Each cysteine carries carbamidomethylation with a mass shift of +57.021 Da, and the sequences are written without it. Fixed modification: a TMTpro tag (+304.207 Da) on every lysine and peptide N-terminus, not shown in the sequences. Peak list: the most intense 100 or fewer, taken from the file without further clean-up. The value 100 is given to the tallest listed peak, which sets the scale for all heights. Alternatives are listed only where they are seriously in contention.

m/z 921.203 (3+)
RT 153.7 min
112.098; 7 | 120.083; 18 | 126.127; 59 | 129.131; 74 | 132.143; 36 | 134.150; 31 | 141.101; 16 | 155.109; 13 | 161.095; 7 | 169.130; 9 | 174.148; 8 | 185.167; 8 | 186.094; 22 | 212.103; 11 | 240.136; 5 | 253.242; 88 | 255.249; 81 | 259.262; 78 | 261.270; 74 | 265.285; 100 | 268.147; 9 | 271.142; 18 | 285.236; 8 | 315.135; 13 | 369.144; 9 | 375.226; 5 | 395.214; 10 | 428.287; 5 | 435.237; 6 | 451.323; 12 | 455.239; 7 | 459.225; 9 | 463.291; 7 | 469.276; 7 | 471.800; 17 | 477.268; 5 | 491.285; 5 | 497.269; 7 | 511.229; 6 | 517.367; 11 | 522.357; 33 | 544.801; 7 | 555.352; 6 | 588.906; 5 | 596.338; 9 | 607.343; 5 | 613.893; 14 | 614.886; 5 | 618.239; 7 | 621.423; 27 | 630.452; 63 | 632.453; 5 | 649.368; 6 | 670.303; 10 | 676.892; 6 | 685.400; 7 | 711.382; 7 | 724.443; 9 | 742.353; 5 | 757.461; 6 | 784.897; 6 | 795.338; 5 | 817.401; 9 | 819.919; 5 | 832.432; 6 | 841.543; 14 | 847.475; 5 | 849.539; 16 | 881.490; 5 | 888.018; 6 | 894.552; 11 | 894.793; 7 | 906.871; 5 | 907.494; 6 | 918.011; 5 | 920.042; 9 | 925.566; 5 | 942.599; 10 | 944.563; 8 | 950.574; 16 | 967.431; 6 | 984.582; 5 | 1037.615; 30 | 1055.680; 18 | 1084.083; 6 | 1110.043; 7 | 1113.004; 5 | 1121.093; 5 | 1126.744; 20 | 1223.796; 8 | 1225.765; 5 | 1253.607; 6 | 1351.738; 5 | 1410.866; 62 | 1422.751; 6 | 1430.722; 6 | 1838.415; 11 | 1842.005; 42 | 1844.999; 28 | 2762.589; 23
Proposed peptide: LVIPNTLAVNAAQDSTDLVAK - 0.99
PTMs: only the fixed ones | Formula: C110[13C]14H211N27[15N]4O38 | Bonds covered: 14 of 20 | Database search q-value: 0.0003 | Neutral mass: 2760.587 Da | Stretches of unproven order: L1-V2, P4-N5, A8-V9, A12-D14, D17-L18
Ion assignments: reporter ion = 126.13, reporter ion = 129.13, reporter ion = 132.14, reporter ion = 134.15, int(AAQ) = 271.14, y1 = 451.32, int(PNTLA) = 497.27, b2 = 517.37, y2 = 522.36, int(PNTLAV) = 596.34, y3 = 621.42, b3 = 630.45, b5 = 841.54, y5 = 849.54, b6-NH3 = 925.57, b6 = 942.60, y6 = 950.57, y7 = 1037.62, b7 = 1055.68, b9 = 1225.77, y10 = 1351.74, b11 = 1410.87, y11 = 1422.75

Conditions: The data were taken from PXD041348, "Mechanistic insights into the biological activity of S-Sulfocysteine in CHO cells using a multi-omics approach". The sample material stems from Cricetulus griseus. The sample: run type: fraction series; strain: CHO-K1 GS; material: cells; extract: tryptic peptides, high pH reversed-phase fraction; fraction: fraction 3. Digestion of the proteins employed trypsin. The peptides were measured on timsTOF Pro.